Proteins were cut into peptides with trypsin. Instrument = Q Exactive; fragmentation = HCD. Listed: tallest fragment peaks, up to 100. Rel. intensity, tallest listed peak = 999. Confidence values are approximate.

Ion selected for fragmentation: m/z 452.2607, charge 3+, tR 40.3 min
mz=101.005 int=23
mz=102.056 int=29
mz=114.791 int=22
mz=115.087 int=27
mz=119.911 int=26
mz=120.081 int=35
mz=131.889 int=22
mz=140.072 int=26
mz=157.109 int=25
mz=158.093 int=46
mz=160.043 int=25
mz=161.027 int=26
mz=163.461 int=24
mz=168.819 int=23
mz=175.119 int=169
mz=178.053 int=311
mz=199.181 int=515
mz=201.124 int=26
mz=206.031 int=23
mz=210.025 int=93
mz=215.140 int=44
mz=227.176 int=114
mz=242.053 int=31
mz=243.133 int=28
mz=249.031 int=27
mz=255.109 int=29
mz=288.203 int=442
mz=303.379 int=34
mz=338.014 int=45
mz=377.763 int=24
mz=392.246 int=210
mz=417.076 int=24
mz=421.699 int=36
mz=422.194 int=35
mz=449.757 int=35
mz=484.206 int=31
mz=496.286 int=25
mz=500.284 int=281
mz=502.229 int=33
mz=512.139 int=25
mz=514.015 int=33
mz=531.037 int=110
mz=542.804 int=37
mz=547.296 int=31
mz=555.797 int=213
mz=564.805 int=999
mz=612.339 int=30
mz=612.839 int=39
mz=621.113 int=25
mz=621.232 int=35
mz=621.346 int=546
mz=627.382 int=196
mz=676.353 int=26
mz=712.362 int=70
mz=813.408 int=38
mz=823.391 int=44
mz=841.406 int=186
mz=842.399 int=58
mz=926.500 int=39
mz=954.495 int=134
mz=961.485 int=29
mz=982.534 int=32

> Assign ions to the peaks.
102.06,Imm-E
157.11,y_1-18
158.09,y_1-17
175.12,y_1
199.18,a_2
215.14,int. LE-28
227.18,b_2
243.13,int. LE
288.20,y_2
392.25,y_6^2
449.76,y_7^2
496.29,int. RPLE
500.28,y_8^2
502.23,int. ETDR
555.80,y_9-18^2
564.81,y_9^2
612.34,y_10-18^2
612.84,y_10-17^2
621.35,y_10^2
627.38,y_5
982.53,y_8-17

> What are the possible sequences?
LLETDRPLEIR
Assignment confidence: very strong